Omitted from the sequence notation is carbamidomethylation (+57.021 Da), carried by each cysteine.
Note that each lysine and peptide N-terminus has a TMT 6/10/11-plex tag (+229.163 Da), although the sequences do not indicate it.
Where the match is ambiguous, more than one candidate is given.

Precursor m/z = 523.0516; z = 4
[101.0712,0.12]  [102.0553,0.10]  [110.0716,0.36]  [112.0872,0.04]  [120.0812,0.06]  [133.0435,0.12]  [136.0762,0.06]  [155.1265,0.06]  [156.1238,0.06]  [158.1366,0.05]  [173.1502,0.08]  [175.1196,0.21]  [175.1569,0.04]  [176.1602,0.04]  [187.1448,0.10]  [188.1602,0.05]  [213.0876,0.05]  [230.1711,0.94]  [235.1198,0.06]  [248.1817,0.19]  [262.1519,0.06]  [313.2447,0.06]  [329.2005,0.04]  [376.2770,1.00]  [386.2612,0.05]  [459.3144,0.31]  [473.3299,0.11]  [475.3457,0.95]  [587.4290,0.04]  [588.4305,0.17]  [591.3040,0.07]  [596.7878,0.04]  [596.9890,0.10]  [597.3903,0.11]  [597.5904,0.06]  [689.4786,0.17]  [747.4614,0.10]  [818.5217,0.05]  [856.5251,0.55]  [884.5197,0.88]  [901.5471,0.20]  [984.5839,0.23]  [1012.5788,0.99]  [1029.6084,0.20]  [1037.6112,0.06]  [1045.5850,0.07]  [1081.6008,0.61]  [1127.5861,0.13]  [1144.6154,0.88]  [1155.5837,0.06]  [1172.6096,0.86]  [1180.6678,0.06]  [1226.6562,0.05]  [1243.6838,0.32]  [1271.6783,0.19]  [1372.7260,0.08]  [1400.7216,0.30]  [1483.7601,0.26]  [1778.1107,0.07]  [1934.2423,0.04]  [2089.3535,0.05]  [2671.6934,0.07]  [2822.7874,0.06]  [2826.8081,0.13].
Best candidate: KCHQCVETIVK
Certainty: 99%
PTMs: only the fixed ones | Molecular formula: C82[13C]12H160N21[15N]3O24S2 | Calculated mass: 2088.1792 Da | Mass error: -0.9 ppm | Share of listed intensity explained: 71% | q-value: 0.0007 | From protein: Ankyrin repeat and KH domain-containing protein 1 (ANKHD1, Q8IWZ3) | Protein positions: 1405-1415 | Neutral mass: 2088.177 Da | Order taken from the database: none
Peaks accounted for: y1 376.28, y2 475.35, y3 588.43, y4 689.48, y5 818.52, b1 587.43, b2 747.46, b3 884.52, b4 1012.58, b5 1172.61, b6 1271.68, b7 1400.72, b5-NH3 1155.58, b8-H2O 1483.76, a3 856.53, a4 984.58, a5 1144.62, a6 1243.68, a7 1372.73, immonium Q 101.07, immonium E 102.06, immonium H 110.07, immonium C(cam) 133.04, whole tag 230.17

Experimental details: This sample is of Homo sapiens origin. Sample details: strain: iPSC line with NKX2-1 GFP and SFTPC tdTomato reporters; material: iPSC-derived alveolar epithelial type 2 cells; genotype: doxycycline-inducible KRAS G12D in AAVS1; extract: whole proteome; tmt mix: doxycycline vs vehicle. The digest was prepared with trypsin. Instrument: Q Exactive HF-X. Multiply charged fragments may be listed at their singly charged m/z, since the data were charge-deconvoluted.